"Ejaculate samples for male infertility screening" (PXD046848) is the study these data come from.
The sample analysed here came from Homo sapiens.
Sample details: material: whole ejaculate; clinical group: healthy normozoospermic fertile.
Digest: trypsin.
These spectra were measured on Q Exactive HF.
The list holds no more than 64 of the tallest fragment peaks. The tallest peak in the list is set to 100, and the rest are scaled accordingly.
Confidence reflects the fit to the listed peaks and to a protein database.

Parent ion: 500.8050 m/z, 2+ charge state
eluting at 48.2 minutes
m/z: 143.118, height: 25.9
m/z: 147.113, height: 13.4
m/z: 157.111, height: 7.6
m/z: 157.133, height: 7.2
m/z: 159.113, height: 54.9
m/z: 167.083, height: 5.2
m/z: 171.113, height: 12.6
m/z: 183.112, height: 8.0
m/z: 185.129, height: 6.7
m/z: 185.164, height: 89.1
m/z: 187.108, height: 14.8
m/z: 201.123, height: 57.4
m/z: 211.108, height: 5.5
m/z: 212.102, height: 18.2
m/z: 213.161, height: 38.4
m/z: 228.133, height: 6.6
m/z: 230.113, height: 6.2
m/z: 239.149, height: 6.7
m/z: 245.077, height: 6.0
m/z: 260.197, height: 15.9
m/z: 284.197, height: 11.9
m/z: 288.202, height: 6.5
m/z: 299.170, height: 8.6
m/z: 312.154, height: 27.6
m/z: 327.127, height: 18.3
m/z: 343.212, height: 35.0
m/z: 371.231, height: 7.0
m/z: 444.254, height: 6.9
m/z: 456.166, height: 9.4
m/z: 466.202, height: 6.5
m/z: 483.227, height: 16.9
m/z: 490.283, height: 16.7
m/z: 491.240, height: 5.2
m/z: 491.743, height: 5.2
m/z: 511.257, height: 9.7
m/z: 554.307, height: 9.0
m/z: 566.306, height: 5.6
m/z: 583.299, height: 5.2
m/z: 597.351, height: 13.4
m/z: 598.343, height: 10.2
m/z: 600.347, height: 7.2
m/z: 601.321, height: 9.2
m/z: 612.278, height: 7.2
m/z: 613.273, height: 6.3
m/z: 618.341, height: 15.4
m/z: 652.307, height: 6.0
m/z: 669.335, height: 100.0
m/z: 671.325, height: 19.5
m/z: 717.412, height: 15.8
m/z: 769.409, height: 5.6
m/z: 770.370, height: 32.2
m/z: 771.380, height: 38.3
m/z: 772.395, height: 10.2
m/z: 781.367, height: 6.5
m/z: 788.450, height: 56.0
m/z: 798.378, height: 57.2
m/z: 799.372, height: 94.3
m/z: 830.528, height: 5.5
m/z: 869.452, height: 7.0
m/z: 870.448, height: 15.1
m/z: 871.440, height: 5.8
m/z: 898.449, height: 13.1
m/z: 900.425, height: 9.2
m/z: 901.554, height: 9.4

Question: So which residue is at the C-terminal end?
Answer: Lysine (K)

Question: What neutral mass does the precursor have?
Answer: 999.595 Da, the result of (m/z minus 1.00728) times 2.

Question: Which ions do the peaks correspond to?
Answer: y(1) 147.113, y(2) 260.197, y(4) 490.283, y(5) 618.341, y(6) 717.412, y(7) 788.450, b(2) 213.161, b(3) 284.197, y(3)-18 371.231, y(5)-17 601.321, a(2) 185.164, AVQ internal 299.170

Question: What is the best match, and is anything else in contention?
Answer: VLAVQTELK (0.99)

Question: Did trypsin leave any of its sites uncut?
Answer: No missed cleavages.

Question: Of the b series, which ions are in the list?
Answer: b2 and b3.

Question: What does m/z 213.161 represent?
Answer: Assignment for m/z 213.161: b(2), i.e. the first 2 residues (VL), charge 1+.